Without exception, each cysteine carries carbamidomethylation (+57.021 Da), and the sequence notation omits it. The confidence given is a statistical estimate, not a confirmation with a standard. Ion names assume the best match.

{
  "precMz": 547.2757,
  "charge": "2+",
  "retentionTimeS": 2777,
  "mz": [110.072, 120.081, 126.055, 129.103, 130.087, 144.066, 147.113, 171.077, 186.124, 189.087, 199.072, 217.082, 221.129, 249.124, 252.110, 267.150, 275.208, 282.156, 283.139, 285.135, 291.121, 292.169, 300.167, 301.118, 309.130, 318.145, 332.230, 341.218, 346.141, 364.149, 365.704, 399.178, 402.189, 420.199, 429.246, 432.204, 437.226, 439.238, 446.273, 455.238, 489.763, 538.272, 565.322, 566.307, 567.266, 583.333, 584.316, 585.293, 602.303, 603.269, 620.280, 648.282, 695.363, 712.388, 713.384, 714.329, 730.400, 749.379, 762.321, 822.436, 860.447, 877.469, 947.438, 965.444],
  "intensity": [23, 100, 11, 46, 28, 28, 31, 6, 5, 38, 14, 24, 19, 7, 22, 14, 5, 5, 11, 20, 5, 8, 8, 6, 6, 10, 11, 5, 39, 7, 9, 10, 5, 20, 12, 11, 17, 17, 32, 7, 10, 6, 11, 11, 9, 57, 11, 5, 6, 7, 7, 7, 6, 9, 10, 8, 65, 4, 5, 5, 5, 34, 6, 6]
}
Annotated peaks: 147.11 = y1, 275.21 = y2, 332.23 = y3, 446.27 = y4, 583.33 = y5, 292.17 = y5++, 730.40 = y6, 365.70 = y6++, 877.47 = y7, 439.24 = y7++, 489.76 = y8++, 217.08 = b2, 364.15 = b3, 648.28 = b5, 762.32 = b6, 947.44 = b8, 129.10 = y1-H2O, 130.09 = y1-NH3, 429.25 = y4-NH3, 566.31 = y5-NH3, 860.45 = y7-NH3, 199.07 = b2-H2O, 346.14 = b3-H2O, 189.09 = a2, 620.28 = a5, 538.27 = p-H2O++, 186.12 = GK internal, 221.13 = TF-CO internal, 249.12 = TF internal, 252.11 = HN internal, 285.14 = FH internal, 300.17 = NGK internal, 309.13 = HNG internal, 399.18 = FHN internal, 432.20 = FFH internal, 437.23 = HNGK internal, 110.07 = imm H, 120.08 = imm F
Shortlist:
- DTFFHNGKK [99%]
Modified residues: none; Molecular formula: C50H72N14O14; Calculated monoisotopic mass: 1092.5352 Da; Mass error: +1.5 ppm; Intensity explained: 77%

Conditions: Source organism: Homo sapiens. Fragmentation technique: HCD.